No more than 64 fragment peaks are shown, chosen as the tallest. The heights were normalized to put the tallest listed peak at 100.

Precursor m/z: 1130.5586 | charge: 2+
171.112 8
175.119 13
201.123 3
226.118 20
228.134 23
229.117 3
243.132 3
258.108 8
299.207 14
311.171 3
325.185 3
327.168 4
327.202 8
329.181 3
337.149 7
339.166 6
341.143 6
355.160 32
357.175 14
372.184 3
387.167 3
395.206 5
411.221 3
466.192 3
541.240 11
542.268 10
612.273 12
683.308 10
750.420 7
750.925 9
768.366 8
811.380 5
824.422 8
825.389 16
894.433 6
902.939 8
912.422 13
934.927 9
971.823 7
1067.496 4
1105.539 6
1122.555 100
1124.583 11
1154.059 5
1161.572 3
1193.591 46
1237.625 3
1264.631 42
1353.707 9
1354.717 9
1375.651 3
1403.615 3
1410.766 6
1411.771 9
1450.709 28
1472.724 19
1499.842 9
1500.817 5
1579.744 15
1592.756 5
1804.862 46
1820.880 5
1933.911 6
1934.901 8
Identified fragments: 175.119 -> y1+ +R, 395.206 -> y3+ +GY, 542.268 -> y4+ +F, 768.366 -> y6+ +PE, 825.389 -> y7+ +G, 912.422 -> y8+ +S, 1122.555 -> y10+ +PL, 1193.591 -> y11+ +A, 1264.631 -> y12+ +A, 1450.709 -> y13+ +W, 1579.744 -> y14+ +E, 1804.862 -> y16+ +PQ, 902.939 -> y16++, 1933.911 -> y17+ +E, 171.112 -> b2+ +VA, 228.134 -> b3+ +G, 327.202 -> b4+ +V, 1105.539 -> y10-NH3+, 299.207 -> a4+, 201.123 -> int(LS), 226.118 -> int(PQ), 229.117 -> int(VE), 258.108 -> int(QE), 337.149 -> int(EPQ-H2O), 355.160 -> int(EPQ), 357.175 -> int(AGVE), 387.167 -> int(EWA), 541.240 -> int(PQEW), 612.273 -> int(PQEWA), 1934.901 -> y17+ isotope
Ranking:
  VAGVEPQEWAAPLSGPEFGYR, probability 0.99
Formula: C104H150N26O31
Precursor error: +2.9 ppm
Matched intensity: 72%
Bond coverage: 15 of 20
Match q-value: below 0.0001
Measured neutral mass: 2259.103 Da
Residues whose order the peaks leave open: V1-A2, P6-Q7, P12-L13, P16-E17, G19-Y20

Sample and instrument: Proteolysis was carried out with trypsin. The peptides were measured on Q Exactive.